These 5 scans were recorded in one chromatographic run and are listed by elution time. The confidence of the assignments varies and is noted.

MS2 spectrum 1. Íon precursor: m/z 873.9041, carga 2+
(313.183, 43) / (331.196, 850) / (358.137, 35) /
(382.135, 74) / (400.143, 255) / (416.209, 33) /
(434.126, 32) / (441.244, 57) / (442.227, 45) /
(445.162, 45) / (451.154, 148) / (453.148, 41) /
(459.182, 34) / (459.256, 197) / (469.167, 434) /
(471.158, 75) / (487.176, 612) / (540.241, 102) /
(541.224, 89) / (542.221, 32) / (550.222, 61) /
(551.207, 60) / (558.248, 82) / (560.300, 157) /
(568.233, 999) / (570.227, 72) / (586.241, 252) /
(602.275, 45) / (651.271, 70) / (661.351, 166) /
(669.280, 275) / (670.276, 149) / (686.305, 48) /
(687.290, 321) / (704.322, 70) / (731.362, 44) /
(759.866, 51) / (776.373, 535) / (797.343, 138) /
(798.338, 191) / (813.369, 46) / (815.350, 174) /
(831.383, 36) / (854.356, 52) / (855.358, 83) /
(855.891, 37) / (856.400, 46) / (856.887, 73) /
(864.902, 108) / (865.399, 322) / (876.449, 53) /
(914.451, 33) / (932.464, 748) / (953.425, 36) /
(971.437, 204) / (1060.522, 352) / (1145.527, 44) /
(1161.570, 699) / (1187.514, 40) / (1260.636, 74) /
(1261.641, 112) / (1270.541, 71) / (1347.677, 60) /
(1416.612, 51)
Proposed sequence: [+42.0106]-ADGNSVTQGVDTTQPSK
Reliability: good
Alternative assignments: -
Monoisotopic mass: 1745.8068 Da; Explained intensity: 83%; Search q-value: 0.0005
Fragment annotation: 313.18 (y3-H2O) | 331.20 (y3) | 382.14 (b4-H2O) | 400.14 (b4) | 416.21 (int SVTQ) | 441.24 (y4-H2O) | 442.23 (y4-NH3) | 459.18 (a5) | 459.26 (y4) | 469.17 (b5-H2O) | 487.18 (b5) | 558.25 (a6) | 560.30 (y5) | 568.23 (b6-H2O) | 586.24 (b6) | 661.35 (y6) | 669.28 (b7-H2O) | 687.29 (b7) | 731.36 (y14²⁺) | 759.87 (y15²⁺) | 776.37 (y7) | 797.34 (b8-H2O) | 815.35 (b8) | 854.36 (b9-H2O) | 864.90 (precursor-H2O²⁺) | 865.40 (precursor-NH3²⁺) | 914.45 (y9-H2O) | 932.46 (y9) | 953.43 (b10-H2O) | 971.44 (b10) | 1060.52 (y10) | 1161.57 (y11) | 1187.51 (b12) | 1260.64 (y12) | 1261.64 (y12 iso1) | 1270.54 (b13-H2O) | 1347.68 (y13) | 1416.61 (b14)

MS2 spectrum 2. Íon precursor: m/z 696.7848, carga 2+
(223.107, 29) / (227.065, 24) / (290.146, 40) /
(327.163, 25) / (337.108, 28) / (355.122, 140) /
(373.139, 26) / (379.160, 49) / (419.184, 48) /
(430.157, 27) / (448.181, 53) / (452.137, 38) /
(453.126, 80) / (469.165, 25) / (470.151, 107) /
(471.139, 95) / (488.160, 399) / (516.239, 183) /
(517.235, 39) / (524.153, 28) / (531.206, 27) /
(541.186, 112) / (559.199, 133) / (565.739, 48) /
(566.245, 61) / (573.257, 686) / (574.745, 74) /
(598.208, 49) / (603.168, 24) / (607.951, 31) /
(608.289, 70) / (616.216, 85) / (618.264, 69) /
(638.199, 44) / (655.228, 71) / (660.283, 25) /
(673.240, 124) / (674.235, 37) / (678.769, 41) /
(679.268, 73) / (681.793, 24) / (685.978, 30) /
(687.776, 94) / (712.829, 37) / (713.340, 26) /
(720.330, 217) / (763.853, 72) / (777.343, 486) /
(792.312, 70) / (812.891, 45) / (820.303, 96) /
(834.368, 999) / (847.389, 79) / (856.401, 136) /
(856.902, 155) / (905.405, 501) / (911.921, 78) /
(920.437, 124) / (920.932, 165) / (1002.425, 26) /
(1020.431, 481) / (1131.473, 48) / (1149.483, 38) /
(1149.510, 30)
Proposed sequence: [+42.0106]-DSQDAGGFGPEDR
Reliability: fair
Alternative assignments: -
Fragment annotation: 227.07 (b2-H2O) | 290.15 (y2) | 355.12 (b3-H2O) | 373.14 (b3) | 419.18 (y3) | 470.15 (b4-H2O) | 471.14 (b4-NH3) | 488.16 (b4) | 516.24 (y4) | 541.19 (b5-H2O) | 559.20 (b5) | 565.74 (y11-H2O²⁺) | 566.25 (y11-NH3²⁺) | 573.26 (y5) | 574.75 (y11²⁺) | 598.21 (b6-H2O) | 616.22 (b6) | 618.26 (y12²⁺) | 655.23 (b7-H2O) | 673.24 (b7) | 687.78 (precursor-H2O²⁺) | 720.33 (y6) | 777.34 (y7) | 792.31 (a8) | 820.30 (b8) | 834.37 (y8) | 905.41 (y9) | 1002.43 (y10-H2O) | 1020.43 (y10) | 1131.47 (y11-NH3)

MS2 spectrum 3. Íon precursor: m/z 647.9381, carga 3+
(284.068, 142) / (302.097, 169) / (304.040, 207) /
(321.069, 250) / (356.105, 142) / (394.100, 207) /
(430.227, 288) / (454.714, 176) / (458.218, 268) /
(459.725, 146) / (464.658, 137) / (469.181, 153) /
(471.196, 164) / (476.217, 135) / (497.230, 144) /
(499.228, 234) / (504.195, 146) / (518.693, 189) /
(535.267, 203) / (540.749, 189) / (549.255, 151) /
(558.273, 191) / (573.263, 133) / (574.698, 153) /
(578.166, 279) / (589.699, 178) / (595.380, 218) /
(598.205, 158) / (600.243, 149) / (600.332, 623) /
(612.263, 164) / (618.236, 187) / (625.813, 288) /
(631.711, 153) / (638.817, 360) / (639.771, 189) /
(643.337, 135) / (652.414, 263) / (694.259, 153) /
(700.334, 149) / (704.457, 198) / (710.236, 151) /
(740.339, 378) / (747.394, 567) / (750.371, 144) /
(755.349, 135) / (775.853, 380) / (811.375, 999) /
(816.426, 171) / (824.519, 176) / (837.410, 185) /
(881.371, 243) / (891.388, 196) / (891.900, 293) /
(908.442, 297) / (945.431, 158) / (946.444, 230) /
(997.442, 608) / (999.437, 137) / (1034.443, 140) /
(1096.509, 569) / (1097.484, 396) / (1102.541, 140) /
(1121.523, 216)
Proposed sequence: none found

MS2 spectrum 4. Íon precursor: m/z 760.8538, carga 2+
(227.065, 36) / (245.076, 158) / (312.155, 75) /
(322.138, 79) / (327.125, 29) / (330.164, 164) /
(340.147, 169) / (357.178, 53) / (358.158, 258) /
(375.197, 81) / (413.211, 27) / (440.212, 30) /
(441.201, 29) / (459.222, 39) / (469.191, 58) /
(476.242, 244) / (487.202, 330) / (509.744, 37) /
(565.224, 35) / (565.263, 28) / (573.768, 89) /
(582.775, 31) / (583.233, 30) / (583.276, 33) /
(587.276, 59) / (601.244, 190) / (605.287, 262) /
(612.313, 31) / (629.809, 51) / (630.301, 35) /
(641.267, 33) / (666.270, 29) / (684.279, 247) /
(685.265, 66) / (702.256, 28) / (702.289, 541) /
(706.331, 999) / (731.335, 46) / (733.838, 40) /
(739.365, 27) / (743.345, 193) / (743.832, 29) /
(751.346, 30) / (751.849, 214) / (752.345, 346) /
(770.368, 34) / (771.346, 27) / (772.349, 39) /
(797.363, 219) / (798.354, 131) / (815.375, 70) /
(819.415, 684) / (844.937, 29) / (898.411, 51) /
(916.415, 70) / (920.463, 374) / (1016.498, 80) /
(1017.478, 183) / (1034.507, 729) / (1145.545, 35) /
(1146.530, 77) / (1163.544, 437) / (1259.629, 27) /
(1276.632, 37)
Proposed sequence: [+42.0106]-DSLENTLTETEAR
Reliability: good
Alternative assignments: -
Monoisotopic mass: 1519.7002 Da; Explained intensity: 87%; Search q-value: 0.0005
Fragment annotation: 227.07 (b2-H2O) | 245.08 (b2) | 330.16 (a3) | 340.15 (b3-H2O) | 357.18 (int LEN) | 358.16 (b3) | 375.20 (y3) | 459.22 (y4-NH3) | 469.19 (b4-H2O) | 476.24 (y4) | 487.20 (b4) | 573.77 (y10-NH3²⁺) | 583.23 (b5-H2O) | 587.28 (y5-H2O) | 601.24 (b5) | 605.29 (y5) | 629.81 (y11-H2O²⁺) | 630.30 (y11-NH3²⁺) | 684.28 (b6-H2O) | 685.27 (b6-NH3) | 702.29 (b6) | 706.33 (y6) | 751.85 (precursor-H2O²⁺) | 752.35 (precursor-NH3²⁺) | 797.36 (b7-H2O) | 798.35 (b7-NH3) | 815.38 (b7) | 819.42 (y7) | 898.41 (b8-H2O) | 916.42 (b8) | 920.46 (y8) | 1016.50 (y9-H2O) | 1017.48 (y9-NH3) | 1034.51 (y9) | 1145.55 (y10-H2O) | 1163.54 (y10) | 1276.63 (y11)

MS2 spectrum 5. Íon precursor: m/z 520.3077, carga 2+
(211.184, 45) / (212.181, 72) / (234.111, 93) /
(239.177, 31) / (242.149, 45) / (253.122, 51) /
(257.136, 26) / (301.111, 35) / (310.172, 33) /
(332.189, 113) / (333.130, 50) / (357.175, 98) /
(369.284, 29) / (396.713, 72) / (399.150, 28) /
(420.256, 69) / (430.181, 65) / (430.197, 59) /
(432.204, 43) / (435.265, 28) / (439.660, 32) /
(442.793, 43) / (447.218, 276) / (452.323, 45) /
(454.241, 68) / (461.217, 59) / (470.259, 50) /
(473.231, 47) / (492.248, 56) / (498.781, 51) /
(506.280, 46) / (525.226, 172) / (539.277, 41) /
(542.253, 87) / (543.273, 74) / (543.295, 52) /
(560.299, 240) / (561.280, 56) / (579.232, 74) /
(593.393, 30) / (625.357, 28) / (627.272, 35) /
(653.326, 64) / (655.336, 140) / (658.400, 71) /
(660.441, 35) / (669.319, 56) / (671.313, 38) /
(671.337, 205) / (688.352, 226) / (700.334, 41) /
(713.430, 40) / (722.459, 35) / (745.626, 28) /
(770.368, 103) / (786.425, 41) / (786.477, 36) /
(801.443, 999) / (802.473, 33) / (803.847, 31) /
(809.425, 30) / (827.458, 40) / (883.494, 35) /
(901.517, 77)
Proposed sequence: [+26.0157]-LVLQIDNAK
Reliability: good
Alternative assignments: -
Monoisotopic mass: 1038.6073 Da; Explained intensity: 50%; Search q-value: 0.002; Source protein: Keratin, type I cuticular Ha6 (KRT36, O76013); Residues: 164-172
Fragment annotation: 211.18 (a2) | 239.18 (b2) | 242.15 (int LQ) | 301.11 (int DNA) | 332.19 (y3) | 357.18 (int QID) | 430.20 (y4-NH3) | 447.22 (y4) | 470.26 (int LQID) | 543.27 (y5-NH3) | 560.30 (y5) | 593.39 (b5) | 671.34 (y6-NH3) | 688.35 (y6) | 801.44 (y7) | 883.49 (y8-NH3)

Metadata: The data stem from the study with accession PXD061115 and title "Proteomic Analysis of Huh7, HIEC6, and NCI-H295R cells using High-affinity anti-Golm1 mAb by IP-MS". Origin (species): Homo sapiens. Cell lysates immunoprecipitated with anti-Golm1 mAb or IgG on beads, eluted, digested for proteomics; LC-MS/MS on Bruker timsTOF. Sample conditions: strain: HIEC-6; treatment: control IgG pull-down; extract: immunoprecipitation. The peptides come from proteins digested with trypsin. The mass spectrometer used for acquisition was Bruker Daltonics timsTOF series.